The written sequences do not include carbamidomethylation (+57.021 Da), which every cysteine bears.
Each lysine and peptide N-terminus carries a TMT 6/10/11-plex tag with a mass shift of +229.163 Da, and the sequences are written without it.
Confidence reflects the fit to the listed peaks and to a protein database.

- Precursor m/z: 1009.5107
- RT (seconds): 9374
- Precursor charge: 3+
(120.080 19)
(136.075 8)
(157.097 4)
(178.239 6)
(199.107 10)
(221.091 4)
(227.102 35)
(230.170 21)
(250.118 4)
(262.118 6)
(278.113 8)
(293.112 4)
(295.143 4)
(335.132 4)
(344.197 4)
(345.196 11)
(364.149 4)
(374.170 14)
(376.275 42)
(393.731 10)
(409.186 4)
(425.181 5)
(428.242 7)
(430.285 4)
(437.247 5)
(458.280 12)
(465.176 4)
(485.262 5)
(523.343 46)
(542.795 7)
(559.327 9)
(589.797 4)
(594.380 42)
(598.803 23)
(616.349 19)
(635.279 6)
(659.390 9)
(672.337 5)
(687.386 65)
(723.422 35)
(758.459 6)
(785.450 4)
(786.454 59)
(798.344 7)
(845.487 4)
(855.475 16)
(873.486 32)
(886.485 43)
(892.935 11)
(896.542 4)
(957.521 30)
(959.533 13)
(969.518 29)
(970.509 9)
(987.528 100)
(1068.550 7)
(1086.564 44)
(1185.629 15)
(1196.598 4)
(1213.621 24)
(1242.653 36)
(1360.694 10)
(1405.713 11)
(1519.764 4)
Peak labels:
- y1+, 376.275
- y2+, 523.343
- y3+, 594.380
- y4+, 723.422
- y5+, 886.485
- y6+, 957.521
- y7+, 1086.564
- y8+, 1185.629
- y9+, 1242.653
- y10+, 1405.713
- y11+, 1519.764
- b1+, 345.196
- b2+, 458.280
- b3+, 559.327
- b4+, 616.349
- b5+, 687.386
- b6+, 786.454
- b7+, 873.486
- b8+, 987.528
- b10+, 1213.621
- b11+, 1360.694
- y7-H2O+, 1068.550
- b7-H2O+, 855.475
- b8-H2O+, 969.518
- b8-NH3+, 970.509
- b10-NH3+, 1196.598
- a2+, 430.285
- a5+, 659.390
- a6+, 758.459
- a7+, 845.487
- a8+, 959.533
- internal GV, 157.097
- internal PE-CO, 199.107
- internal YG, 221.091
- internal PE, 227.102
- internal NY-CO, 250.118
- internal FN, 262.118
- internal NY, 278.113
- internal YE, 293.112
- internal FF, 295.143
- internal NYG, 335.132
- internal EAY, 364.149
- internal PEF, 374.170
- internal FFN, 409.186
- internal FNY, 425.181
- internal PEFFN, 635.279
- internal PEFFNY, 798.344
- immonium F, 120.080
- immonium Y, 136.075
- tag ion, 230.170
Assignment: DITGAVSNPEFFNYGVEAYEAFK, secure
Calculated monoisotopic mass: 3025.5115 Da
Explained intensity: 91%
Protein: N-ribosyldihydronicotinamide:quinone dehydrogenase 2 (NQO2, A0ABI7XSZ0)
Position in protein: 55-77
Organism: Felis catus

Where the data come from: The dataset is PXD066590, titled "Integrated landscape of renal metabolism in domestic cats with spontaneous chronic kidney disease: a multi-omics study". The sample analysed here came from Felis catus. Sample conditions: material: kidney cortex. Digested with trypsin. Note that the instrument was Orbitrap Fusion Lumos.